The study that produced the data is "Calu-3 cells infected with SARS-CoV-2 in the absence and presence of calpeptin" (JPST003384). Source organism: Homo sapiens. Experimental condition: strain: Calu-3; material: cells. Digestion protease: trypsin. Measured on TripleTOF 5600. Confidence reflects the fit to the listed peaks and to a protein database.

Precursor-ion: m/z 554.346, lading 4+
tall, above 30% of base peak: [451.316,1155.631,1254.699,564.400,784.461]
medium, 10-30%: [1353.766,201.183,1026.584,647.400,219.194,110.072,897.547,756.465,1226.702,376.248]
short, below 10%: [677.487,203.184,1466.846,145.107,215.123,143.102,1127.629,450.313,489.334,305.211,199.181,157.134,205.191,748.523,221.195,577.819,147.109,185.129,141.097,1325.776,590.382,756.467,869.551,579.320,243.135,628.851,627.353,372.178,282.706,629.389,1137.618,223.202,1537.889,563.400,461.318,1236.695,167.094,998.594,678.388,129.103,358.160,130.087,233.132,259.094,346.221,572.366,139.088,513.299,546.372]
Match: [iTRAQ8plex]-ALTGHLEEVVLALLK[iTRAQ8plex] (99%)
Mods: an iTRAQ 8-plex tag on the N-terminus and an iTRAQ 8-plex tag on K15 | Chemical formula: C88[13C]14H176N24[15N]2O27 | Intensity explained: 78% | Backbone bonds with an ion: 14 of 14 | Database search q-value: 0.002 | Source protein: Annexin A1 (ANXA1, P04083) | Residues: 99-113 | Taxon: Homo sapiens | Measured neutral mass: 2213.355 Da | Order not fixed by the main ion series: none
Matched peaks: 451.316 y1, 564.400 y2, 282.706 y2 2+, 677.487 y3, 748.523 y4, 376.248 b1, 489.334 b2, 590.382 b3, 647.400 b4, 784.461 b5, 897.547 b6, 1026.584 b7, 1155.631 b8, 1254.699 b9, 1353.766 b10, 1466.846 b11, 1537.889 b12, 572.366 b3-H2O, 629.389 b4-H2O, 1137.618 b8-H2O, 1236.695 b9-H2O, 756.467 a5, 869.551 a6, 998.594 a7, 1127.629 a8, 1226.702 a9, 1325.776 a10, 157.134 internal-LA-CO, 185.129 internal-LA, 243.135 internal-LE, 259.094 internal-EE, 358.160 internal-EEV, 372.178 internal-LEE, 110.072 immonium H, 305.211 tag ion